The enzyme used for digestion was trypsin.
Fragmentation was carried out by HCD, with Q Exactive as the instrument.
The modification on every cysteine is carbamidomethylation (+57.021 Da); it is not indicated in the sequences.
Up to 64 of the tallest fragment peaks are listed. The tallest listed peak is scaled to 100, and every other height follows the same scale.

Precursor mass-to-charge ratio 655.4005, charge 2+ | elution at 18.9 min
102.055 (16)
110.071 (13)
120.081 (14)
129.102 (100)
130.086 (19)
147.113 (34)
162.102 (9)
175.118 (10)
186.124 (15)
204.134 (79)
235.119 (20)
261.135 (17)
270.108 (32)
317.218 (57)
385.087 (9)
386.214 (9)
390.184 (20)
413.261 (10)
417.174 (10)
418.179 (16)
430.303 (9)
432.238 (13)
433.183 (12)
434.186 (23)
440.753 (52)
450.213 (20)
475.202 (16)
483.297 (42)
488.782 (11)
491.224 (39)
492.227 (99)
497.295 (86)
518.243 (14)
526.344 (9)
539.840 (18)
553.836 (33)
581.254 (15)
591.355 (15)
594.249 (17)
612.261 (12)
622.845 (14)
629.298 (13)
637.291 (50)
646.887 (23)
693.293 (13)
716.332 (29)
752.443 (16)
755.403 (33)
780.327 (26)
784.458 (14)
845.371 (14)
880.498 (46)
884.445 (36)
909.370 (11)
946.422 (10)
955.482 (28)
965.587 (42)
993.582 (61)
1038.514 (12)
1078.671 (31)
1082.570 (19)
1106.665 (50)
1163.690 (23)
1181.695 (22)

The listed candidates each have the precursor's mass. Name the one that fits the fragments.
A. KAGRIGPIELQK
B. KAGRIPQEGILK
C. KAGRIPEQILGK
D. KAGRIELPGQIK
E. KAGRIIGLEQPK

Answer: C

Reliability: 0.99
Peak annotations:
ion	m/z
y1-H2O	129.102
b9++	497.295
y2	204.134
b9	993.582
y3	317.218
b8++	440.753
b10	1106.665
b8	880.498
a9	965.587
y1	147.113
b10++	553.836
a10	1078.671
precursor-NH3++	646.887
b11	1163.690
y11	1181.695
y1-NH3	130.086
b7	752.443
immonium E	102.055
y11++	591.355
y2-H2O	186.124
y7	784.458
b8-NH3++	432.238
b9-NH3++	488.782
b4	413.261
y4	430.303
b5	526.344